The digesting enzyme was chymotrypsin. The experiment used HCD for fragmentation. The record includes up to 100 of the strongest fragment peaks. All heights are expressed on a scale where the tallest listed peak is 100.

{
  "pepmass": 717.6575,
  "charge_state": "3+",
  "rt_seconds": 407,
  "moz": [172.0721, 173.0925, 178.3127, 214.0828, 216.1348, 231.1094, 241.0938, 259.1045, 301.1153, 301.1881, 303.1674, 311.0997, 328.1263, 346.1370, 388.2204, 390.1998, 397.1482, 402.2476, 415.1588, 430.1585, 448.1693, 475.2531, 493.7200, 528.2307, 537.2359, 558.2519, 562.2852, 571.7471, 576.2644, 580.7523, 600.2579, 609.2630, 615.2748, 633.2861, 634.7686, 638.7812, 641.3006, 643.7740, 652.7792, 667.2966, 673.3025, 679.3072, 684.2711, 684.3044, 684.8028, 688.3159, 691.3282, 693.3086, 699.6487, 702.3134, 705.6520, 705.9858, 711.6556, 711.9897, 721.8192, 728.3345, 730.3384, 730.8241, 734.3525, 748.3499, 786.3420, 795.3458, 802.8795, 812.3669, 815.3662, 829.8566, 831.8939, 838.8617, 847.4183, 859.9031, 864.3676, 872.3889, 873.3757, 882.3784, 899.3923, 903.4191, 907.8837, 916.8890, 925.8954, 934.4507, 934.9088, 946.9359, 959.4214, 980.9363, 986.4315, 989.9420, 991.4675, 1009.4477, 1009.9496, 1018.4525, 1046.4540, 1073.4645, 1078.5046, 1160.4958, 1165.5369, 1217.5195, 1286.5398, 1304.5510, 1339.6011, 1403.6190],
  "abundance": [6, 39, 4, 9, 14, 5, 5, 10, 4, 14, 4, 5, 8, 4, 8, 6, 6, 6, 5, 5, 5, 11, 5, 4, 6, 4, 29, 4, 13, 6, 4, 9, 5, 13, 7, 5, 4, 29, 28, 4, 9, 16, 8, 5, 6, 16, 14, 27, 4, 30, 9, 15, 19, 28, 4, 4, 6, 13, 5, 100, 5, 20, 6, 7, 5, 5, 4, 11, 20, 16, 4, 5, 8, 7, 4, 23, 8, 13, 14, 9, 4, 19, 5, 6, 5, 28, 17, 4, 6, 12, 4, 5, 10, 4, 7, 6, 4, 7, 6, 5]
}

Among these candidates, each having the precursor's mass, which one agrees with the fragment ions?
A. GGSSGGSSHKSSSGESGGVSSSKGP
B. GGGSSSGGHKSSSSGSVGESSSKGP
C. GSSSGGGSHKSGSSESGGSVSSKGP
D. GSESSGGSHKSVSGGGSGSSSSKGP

Which one? B, GGGSSSGGHKSSSSGSVGESSSKGP.

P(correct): 99%
Annotation:
ion	m/z
y2	173.0925
y3	301.1881
y4	388.2204
y5	475.2531
y6	562.2852
y7	691.3282
y8	748.3499
y9	847.4183
y10	934.4507
y11	991.4675
y12	1078.5046
y13	1165.5369
y15	1339.6011
y16^2	734.3525
y17^2	802.8795
y19^2	859.9031
y20^2	903.4191
y21^2	946.9359
b3	172.0721
b4	259.1045
b5	346.1370
b9	684.2711
b10	812.3669
b11	899.3923
b12	986.4315
b12^2	493.7200
b13	1073.4645
b13^2	537.2359
b14	1160.4958
b14^2	580.7523
b15	1217.5195
b15^2	609.2630
b16	1304.5510
b16^2	652.7792
b17	1403.6190
b17^2	702.3134
b18^2	730.8241
b19^2	795.3458
b20^2	838.8617
b21^2	882.3784
b22^2	925.8954
b23^2	989.9420
b24^2	1018.4525
y8-H2O	730.3384
b4-H2O	241.0938
b5-H2O	328.1263
b6-H2O	415.1588
b13-H2O^2	528.2307
b14-H2O^2	571.7471
b15-H2O^2	600.2579
b16-H2O	1286.5398
b16-H2O^2	643.7740
b17-H2O^2	693.3086
b18-H2O^2	721.8192
b19-H2O^2	786.3420
b20-H2O^2	829.8566
b21-H2O^2	873.3757
b22-H2O^2	916.8890
b23-H2O^2	980.9363
b24-H2O^2	1009.4477
a4	231.1094
parent-H2O^3	711.6556
parent-NH3^3	711.9897
int. KS	216.1348
int. KSS	303.1674
int. KSSS	390.1998
b24-H2O^2 M+1	1009.9496